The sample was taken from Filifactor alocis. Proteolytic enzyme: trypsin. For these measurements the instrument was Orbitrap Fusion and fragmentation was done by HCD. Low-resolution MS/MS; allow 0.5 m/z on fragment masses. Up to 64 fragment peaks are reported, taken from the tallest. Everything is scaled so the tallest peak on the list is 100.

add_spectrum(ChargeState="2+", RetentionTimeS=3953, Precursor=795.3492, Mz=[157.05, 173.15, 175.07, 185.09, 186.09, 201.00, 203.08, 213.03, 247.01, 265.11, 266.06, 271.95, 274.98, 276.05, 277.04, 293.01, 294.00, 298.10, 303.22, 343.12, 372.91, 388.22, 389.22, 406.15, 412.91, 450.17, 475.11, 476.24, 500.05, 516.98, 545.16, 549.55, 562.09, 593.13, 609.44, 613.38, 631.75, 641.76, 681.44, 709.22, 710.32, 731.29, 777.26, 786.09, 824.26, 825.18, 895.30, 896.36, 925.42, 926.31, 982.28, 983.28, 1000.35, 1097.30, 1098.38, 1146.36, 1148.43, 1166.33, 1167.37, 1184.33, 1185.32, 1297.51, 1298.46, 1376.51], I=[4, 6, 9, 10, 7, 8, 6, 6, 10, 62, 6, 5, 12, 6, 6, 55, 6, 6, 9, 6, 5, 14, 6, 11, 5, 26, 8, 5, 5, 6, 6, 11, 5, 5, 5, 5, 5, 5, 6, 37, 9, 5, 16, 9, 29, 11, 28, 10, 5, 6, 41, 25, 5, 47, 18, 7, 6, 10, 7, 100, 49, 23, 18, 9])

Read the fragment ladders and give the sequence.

Since the precursor at m/z 795.3492 has charge 2+, its neutral mass is 1588.684 Da.

y series, reading in from the C-terminus, initial value water plus a proton (19.018):
y1 175.07: +156.05 = R
y2 303.22: +128.15 = K/Q
y3 450.17: +146.95 = F
y5 709.22: +259.05 = perhaps C(+57.02) + V, or K/Q + M (order unknown)
y6 824.26: +115.04 = D
y7 895.30: +71.04 = A
y8 982.28: +86.98 = S
y9 1097.30: +115.02 = D
y10 1184.33: +87.03 = S
y11 1297.51: +113.18 = L/I
Delta mass, final y ion to intact peptide (MH+): 292.18 = perhaps E + Y (order unknown)

With a proton (1.007) as the starting point, the b ladder from the N-terminus reads:
b2 293.01: +292.00 = perhaps E + Y (order unknown)
b3 406.15: +113.14 = L/I

These singly charged ions give only part of the sequence: [292.00 Da]LSDSAD[259.05 Da]F(K/Q)R. Mass does not tell L from I, so L stands for either.

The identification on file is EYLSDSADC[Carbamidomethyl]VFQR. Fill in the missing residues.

292.00 Da is EY, whose residues add up to 292.106.
259.05 Da is C[Carbamidomethyl]V, whose residues add up to 259.099.
The peptide's calculated mass is 1588.683 Da.

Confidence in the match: almost certain
Fragment annotation: 157.05 (y1-H2O), 175.07 (y1), 265.11 (a2), 274.98 (b2-H2O), 293.01 (b2), 303.22 (y2), 388.22 (b3-H2O), 406.15 (b3), 450.17 (y3), 475.11 (b4-H2O), 549.55 (y9^2), 709.22 (y5), 710.32 (y5 M+1), 786.09 (prec-H2O^2), 824.26 (y6), 825.18 (y6 M+1), 895.30 (y7), 896.36 (y7 M+1), 982.28 (y8), 983.28 (y8 M+1), 1097.30 (y9), 1098.38 (y9 M+1), 1166.33 (y10-H2O), 1184.33 (y10), 1185.32 (y10 M+1), 1297.51 (y11), 1298.46 (y11 M+1)